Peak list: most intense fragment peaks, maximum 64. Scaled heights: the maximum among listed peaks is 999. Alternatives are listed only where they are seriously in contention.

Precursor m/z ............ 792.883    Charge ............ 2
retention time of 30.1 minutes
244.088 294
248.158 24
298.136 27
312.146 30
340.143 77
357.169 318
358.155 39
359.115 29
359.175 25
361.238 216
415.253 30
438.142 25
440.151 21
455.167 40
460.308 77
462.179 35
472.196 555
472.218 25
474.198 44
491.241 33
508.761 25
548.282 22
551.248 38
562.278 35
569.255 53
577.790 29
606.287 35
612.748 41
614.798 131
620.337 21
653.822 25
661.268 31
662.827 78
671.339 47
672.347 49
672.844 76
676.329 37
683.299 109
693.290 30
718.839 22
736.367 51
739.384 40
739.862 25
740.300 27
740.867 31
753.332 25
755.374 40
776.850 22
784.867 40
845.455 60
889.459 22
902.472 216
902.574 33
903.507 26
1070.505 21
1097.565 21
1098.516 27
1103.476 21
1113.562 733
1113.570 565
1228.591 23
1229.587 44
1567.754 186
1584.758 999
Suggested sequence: NELDPNGPC[+57.0215]QVITK
Reliability: 0.99
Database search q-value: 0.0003; Precursor neutral mass: 1583.751 Da; Order taken from the database: N1-E2, P8-Q10, T13-K14
Ions assigned:
244.088 294 = b2
248.158 24 = y2
298.136 27 = n/a
312.146 30 = n/a
340.143 77 = b3-NH3
357.169 318 = b3
358.155 39 = n/a
359.115 29 = n/a
359.175 25 = n/a
361.238 216 = y3
415.253 30 = n/a
438.142 25 = n/a
440.151 21 = n/a
455.167 40 = b4-NH3
460.308 77 = y4
462.179 35 = n/a
472.196 555 = b4
472.218 25 = n/a
474.198 44 = n/a
491.241 33 = n/a
508.761 25 = y9++
548.282 22 = y10-H2O++
551.248 38 = b5-H2O
562.278 35 = n/a
569.255 53 = b5
577.790 29 = n/a
606.287 35 = y11-NH3++
612.748 41 = n/a
614.798 131 = y11++
620.337 21 = n/a
653.822 25 = n/a
661.268 31 = n/a
662.827 78 = y12-NH3++
671.339 47 = y12++
672.347 49 = n/a
672.844 76 = n/a
676.329 37 = n/a
683.299 109 = b6
693.290 30 = n/a
718.839 22 = n/a
736.367 51 = n/a
739.384 40 = n/a
739.862 25 = n/a
740.300 27 = n/a
740.867 31 = n/a
753.332 25 = n/a
755.374 40 = n/a
776.850 22 = n/a
784.867 40 = n/a
845.455 60 = y7
889.459 22 = n/a
902.472 216 = y8
902.574 33 = n/a
903.507 26 = n/a
1070.505 21 = n/a
1097.565 21 = n/a
1098.516 27 = n/a
1103.476 21 = n/a
1113.562 733 = n/a
1113.570 565 = y10
1228.591 23 = y11
1229.587 44 = n/a
1567.754 186 = n/a
1584.758 999 = precursor

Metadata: Proteolytic enzyme: trypsin.